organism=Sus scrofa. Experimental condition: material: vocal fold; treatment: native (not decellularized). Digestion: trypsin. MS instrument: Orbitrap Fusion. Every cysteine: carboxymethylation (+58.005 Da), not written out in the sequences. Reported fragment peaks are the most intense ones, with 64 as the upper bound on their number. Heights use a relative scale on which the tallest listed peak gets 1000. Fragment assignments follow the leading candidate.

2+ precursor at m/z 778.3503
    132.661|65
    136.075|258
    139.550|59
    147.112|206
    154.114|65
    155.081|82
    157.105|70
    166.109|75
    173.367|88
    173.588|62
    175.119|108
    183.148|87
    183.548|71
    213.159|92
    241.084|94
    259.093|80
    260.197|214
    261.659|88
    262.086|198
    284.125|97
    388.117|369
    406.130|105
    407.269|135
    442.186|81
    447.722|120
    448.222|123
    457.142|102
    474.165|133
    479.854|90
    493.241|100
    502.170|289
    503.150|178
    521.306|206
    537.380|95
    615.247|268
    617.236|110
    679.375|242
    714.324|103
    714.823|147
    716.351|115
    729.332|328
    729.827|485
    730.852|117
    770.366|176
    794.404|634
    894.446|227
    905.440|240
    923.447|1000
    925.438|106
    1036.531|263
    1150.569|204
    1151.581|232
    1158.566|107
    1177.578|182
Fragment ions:
* 147.112 = y1+ +K
* 260.197 = y2+ +I
* 407.269 = y3+ +F
* 521.306 = y4+ +N
* 679.375 = y6+ +SA
* 794.404 = y7+ +D
* 923.447 = y8+ +E
* 1036.531 = y9+ +L
* 1150.569 = y10+ +N
* 259.093 = b2+ +EE
* 406.130 = b3+ +M(ox)
* 905.440 = y8-H2O+
* 241.084 = b2-H2O+
* 388.117 = b3-H2O+
* 503.150 = b4-NH3+
* 615.247 = b5-H2O+
* 262.086 = int(M(ox)N)
* 1151.581 = y10+ iso1
Best match: EEM(ox)NLEDSANFIK (firm)
Modified residues: oxidation on M3; Observed mass: 1554.686 Da